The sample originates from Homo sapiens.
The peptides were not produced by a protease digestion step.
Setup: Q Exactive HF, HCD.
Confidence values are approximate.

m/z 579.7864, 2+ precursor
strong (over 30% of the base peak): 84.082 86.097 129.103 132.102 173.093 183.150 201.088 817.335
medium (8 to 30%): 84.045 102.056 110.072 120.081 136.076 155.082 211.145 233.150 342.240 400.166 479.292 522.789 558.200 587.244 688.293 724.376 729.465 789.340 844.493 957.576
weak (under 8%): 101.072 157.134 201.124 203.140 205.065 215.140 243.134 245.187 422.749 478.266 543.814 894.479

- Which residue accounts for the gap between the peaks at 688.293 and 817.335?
  The interval measures 129.042 and matches glutamate (E), residue mass 129.043.

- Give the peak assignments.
  132.10 = y1 +L | 245.19 = y2 +L | 342.24 = y3 +P | 587.24 = b5 | 688.29 = b6 +T | 817.34 = b7 +E | 400.17 = b7-H2O(2+) | 789.34 = a7 | 84.05 = imm. E-H2O | 86.10 = imm. L/I | 102.06 = imm. E

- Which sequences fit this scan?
  REEGDTEPLL
Match confidence: 0.95

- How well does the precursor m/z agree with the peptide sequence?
  A theoretical m/z of 579.7855 puts the error at +1.6 ppm.

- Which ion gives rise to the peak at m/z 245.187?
  m/z 245.187 = y2; the last 2 residues (LL), charge 1+.

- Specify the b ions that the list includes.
  b5, b6 and b7.